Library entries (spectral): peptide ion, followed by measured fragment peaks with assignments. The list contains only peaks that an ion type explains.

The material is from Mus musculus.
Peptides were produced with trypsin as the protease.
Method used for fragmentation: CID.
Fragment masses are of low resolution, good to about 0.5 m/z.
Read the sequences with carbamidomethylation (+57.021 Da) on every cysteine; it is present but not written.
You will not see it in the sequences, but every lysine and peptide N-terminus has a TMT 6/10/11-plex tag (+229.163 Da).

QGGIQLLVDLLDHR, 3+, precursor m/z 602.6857
<peak mz="312.2" i="61"/> = y2
<peak mz="427.2" i="28"/> = y3
<peak mz="434.4" i="25"/> = y7++
<peak mz="470.3" i="97"/> = b7++
<peak mz="472.2" i="20"/> = b3
<peak mz="520.0" i="57"/> = b8++
<peak mz="540.3" i="36"/> = y4
<peak mz="541.2" i="14"/> = y4 M+1
<peak mz="585.1" i="57"/> = b4
<peak mz="596.9" i="100"/> = parent-H2O+++
<peak mz="653.2" i="21"/> = y5
<peak mz="713.3" i="75"/> = b5
<peak mz="714.3" i="24"/> = b5 M+1
<peak mz="768.2" i="89"/> = y6
<peak mz="769.4" i="42"/> = y6 M+1
<peak mz="816.7" i="26"/> = b13++
<peak mz="826.3" i="78"/> = b6
<peak mz="827.4" i="35"/> = b6 M+1
<peak mz="867.3" i="69"/> = y7
<peak mz="868.4" i="34"/> = y7 M+1
<peak mz="939.4" i="26"/> = b7
<peak mz="940.5" i="17"/> = b7 M+1
<peak mz="980.4" i="19"/> = y8
<peak mz="981.3" i="14"/> = y8 M+1
<peak mz="1153.4" i="18"/> = b9
Confidence: 99%

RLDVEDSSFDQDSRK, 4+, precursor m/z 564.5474
<peak mz="307.7" i="18"/> = b3++
<peak mz="310.2" i="57"/> = y3++
<peak mz="376.2" i="100"/> = y1
<peak mz="377.2" i="17"/> = y1 M+1
<peak mz="431.8" i="39"/> = y5++
<peak mz="479.2" i="23"/> = b6++
<peak mz="606.2" i="23"/> = y8++
<peak mz="649.8" i="23"/> = y9++
<peak mz="697.3" i="47"/> = b10++
<peak mz="707.4" i="10"/> = y10++
<peak mz="734.4" i="5"/> = y4
<peak mz="818.9" i="73"/> = b12++
<peak mz="821.2" i="25"/> = y12++
Confidence: 99%

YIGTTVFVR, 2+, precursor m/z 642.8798
<peak mz="365.2" i="32"/> = a1
<peak mz="393.2" i="68"/> = b1
<peak mz="404.1" i="19"/> = y3-NH3
<peak mz="488.2" i="17"/> = b2-H2O
<peak mz="506.2" i="41"/> = b2
<peak mz="633.8" i="100"/> = parent-H2O++
<peak mz="765.2" i="24"/> = b5
<peak mz="779.2" i="75"/> = y7
<peak mz="780.3" i="19"/> = y7 M+1
<peak mz="864.3" i="66"/> = b6
<peak mz="892.3" i="87"/> = y8
<peak mz="1011.4" i="61"/> = b7
<peak mz="1110.4" i="49"/> = b8
Confidence: 98%

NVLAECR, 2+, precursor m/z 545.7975
<peak mz="175.0" i="3"/> = y1
<peak mz="318.1" i="9"/> = y2-NH3
<peak mz="335.1" i="82"/> = y2
<peak mz="344.2" i="9"/> = b1
<peak mz="415.3" i="4"/> = a2
<peak mz="443.2" i="13"/> = b2
<peak mz="528.2" i="5"/> = a3
<peak mz="535.3" i="7"/> = y4
<peak mz="537.0" i="40"/> = parent-H2O++
<peak mz="539.2" i="20"/> = b3-NH3
<peak mz="556.2" i="14"/> = b3
<peak mz="627.2" i="17"/> = b4
<peak mz="648.3" i="12"/> = y5
<peak mz="747.1" i="8"/> = y6
<peak mz="756.2" i="100"/> = b5
<peak mz="757.4" i="9"/> = b5 M+1
<peak mz="916.5" i="10"/> = b6
Confidence: 98%

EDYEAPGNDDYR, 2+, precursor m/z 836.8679
<peak mz="321.3" i="4"/> = y2-NH3
<peak mz="338.3" i="58"/> = y2
<peak mz="359.2" i="5"/> = b1
<peak mz="453.3" i="10"/> = y3
<peak mz="474.2" i="36"/> = b2
<peak mz="475.3" i="2"/> = b2 M+1
<peak mz="637.2" i="6"/> = b3
<peak mz="738.2" i="2"/> = a4
<peak mz="739.2" i="4"/> = y6
<peak mz="766.2" i="45"/> = b4
<peak mz="767.2" i="4"/> = b4 M+1
<peak mz="809.3" i="7"/> = a5
<peak mz="828.1" i="30"/> = parent-H2O++
<peak mz="907.2" i="21"/> = y8
<peak mz="908.4" i="2"/> = y8 M+1
<peak mz="1036.3" i="5"/> = y9
<peak mz="1105.5" i="2"/> = b8
<peak mz="1199.5" i="40"/> = y10
<peak mz="1220.6" i="21"/> = b9
<peak mz="1314.6" i="6"/> = y11
<peak mz="1317.4" i="2"/> = b10-H2O
<peak mz="1318.4" i="2"/> = b10-H2O M+1
<peak mz="1335.6" i="100"/> = b10
<peak mz="1498.5" i="4"/> = b11
Confidence: 99%